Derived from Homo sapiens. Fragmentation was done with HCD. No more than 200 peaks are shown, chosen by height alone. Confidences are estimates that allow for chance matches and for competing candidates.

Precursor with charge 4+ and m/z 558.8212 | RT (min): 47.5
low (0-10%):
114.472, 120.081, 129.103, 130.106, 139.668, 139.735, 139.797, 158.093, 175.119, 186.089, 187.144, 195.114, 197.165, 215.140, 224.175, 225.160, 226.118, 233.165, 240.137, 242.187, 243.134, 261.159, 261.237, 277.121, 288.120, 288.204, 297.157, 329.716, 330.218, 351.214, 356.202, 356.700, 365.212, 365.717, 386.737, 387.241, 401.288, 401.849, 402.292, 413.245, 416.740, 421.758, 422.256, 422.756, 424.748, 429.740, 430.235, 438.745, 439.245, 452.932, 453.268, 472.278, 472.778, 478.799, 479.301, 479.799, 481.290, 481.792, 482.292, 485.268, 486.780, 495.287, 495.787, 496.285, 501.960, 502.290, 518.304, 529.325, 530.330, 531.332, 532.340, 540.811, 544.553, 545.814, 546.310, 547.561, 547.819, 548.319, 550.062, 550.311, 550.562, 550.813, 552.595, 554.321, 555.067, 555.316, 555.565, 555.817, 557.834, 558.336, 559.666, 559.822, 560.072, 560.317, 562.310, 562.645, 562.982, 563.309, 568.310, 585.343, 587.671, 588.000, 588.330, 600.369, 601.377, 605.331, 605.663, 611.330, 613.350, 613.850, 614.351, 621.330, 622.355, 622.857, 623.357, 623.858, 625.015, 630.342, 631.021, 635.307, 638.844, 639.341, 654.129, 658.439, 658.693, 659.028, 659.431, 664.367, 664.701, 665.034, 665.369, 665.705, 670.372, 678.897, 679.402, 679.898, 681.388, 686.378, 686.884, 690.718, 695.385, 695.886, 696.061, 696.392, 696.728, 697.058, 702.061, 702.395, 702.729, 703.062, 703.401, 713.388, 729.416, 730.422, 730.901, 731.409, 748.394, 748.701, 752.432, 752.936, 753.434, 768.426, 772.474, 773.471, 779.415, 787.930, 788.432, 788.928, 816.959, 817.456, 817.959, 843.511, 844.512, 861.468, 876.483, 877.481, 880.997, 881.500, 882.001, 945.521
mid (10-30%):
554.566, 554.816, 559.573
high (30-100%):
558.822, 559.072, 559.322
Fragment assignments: 175.12 y1 +R, 288.20 y2 +L, 401.29 y3 +I, 530.33 y4 +E, 329.72 y5²⁺ +K, 772.47 y6 +N, 386.74 y6²⁺, 843.51 y7 +A, 422.26 y7²⁺, 478.80 y8²⁺ +L, 529.33 y9²⁺ +T, 622.36 y11²⁺ +EG, 678.90 y12²⁺ +I, 452.93 y12³⁺, 752.43 y13²⁺ +F, 501.96 y13³⁺, 816.96 y14²⁺ +E, 881.00 y15²⁺ +K, 587.67 y15³⁺, 945.52 y16²⁺ +E, 664.37 y17³⁺ +T, 702.06 y18³⁺ +L, 242.19 b2 +KL, 472.28 b4 +TE, 600.37 b5 +K, 729.42 b6 +E, 365.21 b6²⁺, 876.48 b7 +F, 438.75 b7²⁺, 495.29 b8²⁺ +I, 638.84 b11²⁺ +EGT, 695.39 b12²⁺ +L, 730.90 b13²⁺ +A, 787.93 b14²⁺ +N, 611.33 b16³⁺ +KE, 158.09 y1-NH3, 613.35 y11-H2O²⁺, 224.18 b2-H2O, 225.16 b2-NH3, 356.20 b6-H2O²⁺, 429.74 b7-H2O²⁺, 430.24 b7-NH3²⁺, 486.78 b8-NH3²⁺, 686.38 b12-H2O²⁺, 779.42 b14-NH3²⁺, 554.32 prec-H2O⁴⁺, 554.57 prec-NH3⁴⁺, 558.82 prec⁴⁺, 186.09 int(AN), 187.14 int(LT-CO), 215.14 int(LT), 233.17 int(FI-CO), 243.13 int(IE), 261.16 int(FI), 277.12 int(EF), 288.12 int(EGT), 120.08 imm F, 330.22 y5²⁺ iso1, 365.72 b6²⁺ iso1, 387.24 y6²⁺ iso1, 402.29 y3 iso1, 422.76 y7²⁺ iso1, 439.25 b7²⁺ iso1, 453.27 y12³⁺ iso1, 479.30 y8²⁺ iso1, 479.80 y8²⁺ iso2, 495.79 b8²⁺ iso1, 496.29 b8²⁺ iso2, 502.29 y13³⁺ iso1, 531.33 y4 iso1, 532.34 y4 iso2, 554.82 prec-NH3⁴⁺ iso1, 555.07 prec-NH3⁴⁺ iso2, 555.32 prec-NH3⁴⁺ iso3, 559.07 prec⁴⁺ iso1, 559.32 prec⁴⁺ iso2, 559.57 prec⁴⁺ iso3, 588.00 y15³⁺ iso1, 588.33 y15³⁺ iso2, 601.38 b5 iso1, 613.85 y11-H2O²⁺ iso1, 614.35 y11-H2O²⁺ iso2, 622.86 y11²⁺ iso1, 623.36 y11²⁺ iso2, 623.86 y11²⁺ iso3, 639.34 b11²⁺ iso1, 664.70 y17³⁺ iso1, 665.03 y17³⁺ iso2, 665.37 y17³⁺ iso3, 679.40 y12²⁺ iso1, 679.90 y12²⁺ iso2, 686.88 b12-H2O²⁺ iso1, 695.89 b12²⁺ iso1, 702.40 y18³⁺ iso1, 702.73 y18³⁺ iso2, 703.06 y18³⁺ iso3, 730.42 b6 iso1, 731.41 b13²⁺ iso1, 752.94 y13²⁺ iso1, 753.43 y13²⁺ iso2, 773.47 y6 iso1, 788.43 b14²⁺ iso1, 788.93 b14²⁺ iso2, 817.46 y14²⁺ iso1, 817.96 y14²⁺ iso2, 844.51 y7 iso1, 877.48 b7 iso1, 881.50 y15²⁺ iso1, 882.00 y15²⁺ iso2
Candidate sequences:
1. KLTEKEFIEGTLANKEILR (prob. 99%)
Modified residues: none | Formula: C100H170N26O31 | Monoisotopic mass: 2231.2525 Da | Precursor mass error: +1.4 ppm | Share of listed intensity explained: 87% | Protein: Recoverin (RCVRN, P35243) | Residues: 166-184